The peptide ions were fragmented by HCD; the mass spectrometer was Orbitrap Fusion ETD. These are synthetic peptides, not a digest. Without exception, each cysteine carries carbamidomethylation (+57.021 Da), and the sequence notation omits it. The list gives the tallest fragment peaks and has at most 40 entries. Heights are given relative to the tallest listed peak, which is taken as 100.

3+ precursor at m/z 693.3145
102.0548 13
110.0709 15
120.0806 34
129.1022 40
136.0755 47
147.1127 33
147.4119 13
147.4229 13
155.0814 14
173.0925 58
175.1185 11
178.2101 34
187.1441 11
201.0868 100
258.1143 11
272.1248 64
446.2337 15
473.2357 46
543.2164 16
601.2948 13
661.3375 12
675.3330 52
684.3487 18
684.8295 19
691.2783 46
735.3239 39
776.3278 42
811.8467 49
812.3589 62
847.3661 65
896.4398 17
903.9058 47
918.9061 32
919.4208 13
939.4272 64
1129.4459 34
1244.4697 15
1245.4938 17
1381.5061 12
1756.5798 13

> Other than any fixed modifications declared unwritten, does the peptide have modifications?
None.

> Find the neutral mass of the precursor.
Computed: 2076.922 Da. Method: (m/z − 1.00728) × 3.

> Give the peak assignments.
{"175.12": "y1", "446.23": "y4", "735.32": "y7", "1129.45": "y10", "1244.47": "y11", "691.28": "y12++", "776.33": "y14++", "811.85": "y15++", "847.37": "y16++", "903.91": "y17++", "939.43": "y18++", "201.09": "b2", "272.12": "b3", "102.05": "a1", "173.09": "a2", "110.07": "immonium H", "136.08": "immonium Y", "812.36": "y15++ M+1", "1245.49": "y11 M+1"}

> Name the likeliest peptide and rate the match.
- EAALAAGLHDACYSSDEAAR	98%

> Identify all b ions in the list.
b2 and b3.

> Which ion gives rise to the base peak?
mz=201.0868; ion=b2; description=the first 2 residues (EA), charge 1+

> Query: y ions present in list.
y1, y4, y7, y10, y11, y12, y14, y15, y16, y17 and y18.